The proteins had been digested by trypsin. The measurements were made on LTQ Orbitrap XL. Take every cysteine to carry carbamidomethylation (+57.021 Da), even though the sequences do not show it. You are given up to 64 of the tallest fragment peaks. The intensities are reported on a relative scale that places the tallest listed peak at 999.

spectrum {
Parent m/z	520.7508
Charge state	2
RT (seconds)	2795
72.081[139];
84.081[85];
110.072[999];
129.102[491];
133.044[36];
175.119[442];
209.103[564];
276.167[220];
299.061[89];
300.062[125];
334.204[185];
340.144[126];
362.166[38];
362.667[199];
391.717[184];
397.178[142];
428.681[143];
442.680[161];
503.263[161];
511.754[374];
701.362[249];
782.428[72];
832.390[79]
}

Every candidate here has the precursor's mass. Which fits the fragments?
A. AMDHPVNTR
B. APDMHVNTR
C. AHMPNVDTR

C, which is AHMPNVDTR. Matching the b and y ions to the spectrum gives 2 for A, 2 for B and 5 for C.

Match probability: 99%
Matched peaks: {"72.081": "V immonium", "110.072": "H immonium", "175.119": "y1", "209.103": "b2", "276.167": "y2", "340.144": "b3", "701.362": "y6"}